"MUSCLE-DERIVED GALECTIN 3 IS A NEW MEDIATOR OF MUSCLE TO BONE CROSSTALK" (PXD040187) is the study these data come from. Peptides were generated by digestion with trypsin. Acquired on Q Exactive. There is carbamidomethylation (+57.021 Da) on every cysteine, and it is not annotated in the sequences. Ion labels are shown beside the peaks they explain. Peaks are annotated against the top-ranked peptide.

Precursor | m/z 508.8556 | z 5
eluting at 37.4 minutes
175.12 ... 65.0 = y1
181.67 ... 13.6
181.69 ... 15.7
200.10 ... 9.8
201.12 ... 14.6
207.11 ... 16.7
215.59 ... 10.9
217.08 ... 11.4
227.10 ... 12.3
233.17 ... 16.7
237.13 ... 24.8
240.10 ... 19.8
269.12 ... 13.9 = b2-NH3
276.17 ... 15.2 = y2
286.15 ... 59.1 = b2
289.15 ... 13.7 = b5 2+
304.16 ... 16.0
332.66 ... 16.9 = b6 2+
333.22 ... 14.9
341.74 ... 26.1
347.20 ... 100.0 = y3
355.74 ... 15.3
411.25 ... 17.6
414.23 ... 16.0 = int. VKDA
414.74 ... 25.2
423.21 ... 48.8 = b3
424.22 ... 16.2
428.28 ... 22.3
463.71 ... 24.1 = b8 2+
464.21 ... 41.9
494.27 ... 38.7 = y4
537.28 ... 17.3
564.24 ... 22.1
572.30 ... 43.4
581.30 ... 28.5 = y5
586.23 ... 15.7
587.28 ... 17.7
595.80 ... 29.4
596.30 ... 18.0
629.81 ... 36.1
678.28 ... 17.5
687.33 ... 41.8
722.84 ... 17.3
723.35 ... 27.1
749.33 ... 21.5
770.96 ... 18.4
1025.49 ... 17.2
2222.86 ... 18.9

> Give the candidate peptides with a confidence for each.
ERHPGSFDVVHVKDANGNSFATR
Match probability: 0.99

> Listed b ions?
b2, b3, b5, b6 and b8.

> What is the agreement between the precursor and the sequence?
The deviation from the calculated m/z of 508.8536 is +3.9 ppm.

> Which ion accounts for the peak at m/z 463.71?
m/z 463.71 is assigned as b8 2+, that is, the first 8 residues (ERHPGSFD), charge 2+.